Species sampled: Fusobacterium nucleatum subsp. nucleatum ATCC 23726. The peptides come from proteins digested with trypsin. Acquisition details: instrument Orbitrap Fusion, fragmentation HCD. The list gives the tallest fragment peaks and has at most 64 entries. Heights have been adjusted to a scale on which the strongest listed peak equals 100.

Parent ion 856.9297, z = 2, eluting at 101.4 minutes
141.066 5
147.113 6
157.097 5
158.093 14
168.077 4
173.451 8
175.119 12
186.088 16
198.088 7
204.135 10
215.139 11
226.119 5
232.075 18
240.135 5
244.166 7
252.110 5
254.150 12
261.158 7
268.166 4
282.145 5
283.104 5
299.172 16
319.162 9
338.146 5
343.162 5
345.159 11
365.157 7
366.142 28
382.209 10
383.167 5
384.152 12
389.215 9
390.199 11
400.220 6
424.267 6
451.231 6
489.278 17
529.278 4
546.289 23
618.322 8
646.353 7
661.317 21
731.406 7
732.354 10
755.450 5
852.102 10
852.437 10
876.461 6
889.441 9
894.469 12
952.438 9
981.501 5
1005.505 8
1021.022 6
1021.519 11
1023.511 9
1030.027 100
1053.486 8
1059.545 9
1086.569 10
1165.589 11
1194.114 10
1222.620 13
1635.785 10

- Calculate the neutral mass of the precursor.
  A neutral mass of 1711.845 Da follows from (m/z − 1.00728) × 2.

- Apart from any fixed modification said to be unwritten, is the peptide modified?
  Yes; deamidation on N11.

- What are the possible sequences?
  NALTFLTGYAN[+0.9840]GVADGK, probability 99%

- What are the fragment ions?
  546.289 is y6; 661.317 is y7; 186.088 is b2; 299.172 is b3; 158.093 is a2; 390.199 is y4; 382.209 is b4-H2O; 204.135 is y2; 732.354 is y8; 952.438 is y10; 319.162 is y3; 1053.486 is y11; 400.220 is b4; 147.113 is y1; 282.145 is b3-NH3; 981.501 is b9; 343.162 is internal AN[+0.9840]GV; 168.077 is b2-H2O; 529.278 is b5-H2O